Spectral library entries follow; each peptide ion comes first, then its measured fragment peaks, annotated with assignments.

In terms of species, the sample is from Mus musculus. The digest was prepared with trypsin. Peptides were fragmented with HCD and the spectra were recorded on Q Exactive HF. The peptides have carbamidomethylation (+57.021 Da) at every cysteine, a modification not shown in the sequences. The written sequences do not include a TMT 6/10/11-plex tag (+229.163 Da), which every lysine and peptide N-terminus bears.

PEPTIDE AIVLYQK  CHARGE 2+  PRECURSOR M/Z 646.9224
136.076 9 immonium Y / 158.092 3 / 173.150 3 / 175.119 6 / 175.156 3 / 186.153 7
188.160 4 / 213.160 7 IV internal / 230.170 100 cleaved tag / 230.176 6 / 248.181 30 / 248.187 5
273.212 25 a1 / 301.207 64 b1 / 301.216 3 / 301.418 3 / 301.428 17 / 313.244 3
323.908 5 / 327.238 3 / 333.189 2 / 376.275 25 y1 / 386.296 16 a2 / 414.291 43 b2
430.816 6 / 485.365 3 a3 / 487.308 3 y2-NH3 / 504.335 19 y2 / 509.801 3 / 513.360 42 b3
598.449 3 a4 / 626.444 20 b4 / 667.397 16 y3 / 724.576 5 / 780.482 13 y4 / 789.504 4 b5
879.549 9 y5 / 993.639 2 / 1136.710 2 / 1137.711 3
Match confidence: 0.99

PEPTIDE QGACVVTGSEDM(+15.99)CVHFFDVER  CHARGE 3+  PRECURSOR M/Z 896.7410
133.043 18 immonium C(cam) / 156.970 9 / 175.119 70 y1 / 178.053 10 / 188.160 9 / 217.082 11 SE internal
221.095 15 / 230.170 96 cleaved tag / 248.181 64 / 248.187 13 / 257.140 10 / 270.929 10
301.424 100 / 330.234 10 a1 / 347.606 9 / 358.229 50 b1 / 376.275 47 / 403.229 68 y3
415.250 10 b2 / 486.287 41 b3 / 518.256 10 y4 / 545.580 9 / 547.229 12 HFFD internal / 555.309 46
566.312 9 / 567.598 9 / 646.319 95 b4 / 665.325 18 y5 / 717.392 34 a5 / 724.995 35
745.388 68 b5 / 810.942 9 / 812.392 45 y6 / 844.454 21 b6 / 945.501 13 b7 / 949.451 47 y7
1366.233 11 / 1392.154 9 / 1579.341 10 / 2406.188 11
Match confidence: 0.99

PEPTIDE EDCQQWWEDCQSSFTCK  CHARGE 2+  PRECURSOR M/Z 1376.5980
133.043 5 immonium C(cam) / 159.092 13 immonium W / 173.150 6 / 186.153 7 / 188.160 7 / 213.268 5
213.276 18 / 213.291 5 / 213.298 6 / 213.305 9 / 213.310 14 / 213.315 8
230.170 100 cleaved tag / 230.176 5 / 276.065 8 DC internal / 301.425 11 / 331.218 15 a1 / 359.213 20 b1
376.276 27 y1 / 402.255 8 / 474.240 58 b2 / 536.307 26 y2 / 606.275 15 a3 / 634.271 21 b3
637.355 24 y3 / 651.297 13 / 734.335 21 a4 / 762.329 27 b4 / 779.356 20 / 784.423 9 y4
862.393 26 a5 / 871.454 10 y5 / 890.388 39 b5 / 958.489 15 y6 / 1048.471 13 a6 / 1076.467 12 b6
1086.547 5 y7 / 1246.577 6 y8 / 1247.577 6 y8 M+1 / 1491.649 7
Match confidence: 0.99

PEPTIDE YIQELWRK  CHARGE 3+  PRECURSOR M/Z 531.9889
132.081 5 / 136.076 13 immonium Y / 159.092 37 immonium W / 175.119 7 / 186.153 6 / 188.160 10
207.113 5 / 230.170 100 cleaved tag / 230.177 8 / 235.108 4 / 242.150 6 IQ internal / 248.181 14
258.108 5 QE internal / 301.431 6 / 365.238 11 a1 / 371.192 11 IQE internal / 376.275 35 y1 / 386.260 4
393.233 28 b1 / 416.274 8 y4++ / 473.328 4 / 478.323 8 a2 / 506.318 23 b2 / 515.351 19 y2-NH3
523.344 9 / 601.367 4 y7++ / 618.851 14 / 634.377 26 b3 / 701.430 20 y3-NH3 / 718.919 10
735.424 11 a4 / 763.419 36 b4 / 814.514 5 y4-NH3 / 876.505 11 b5 / 1079.569 9 / 1082.577 5
1277.700 8 / 1279.699 10 / 1284.721 4 / 1285.714 8
Match confidence: 0.99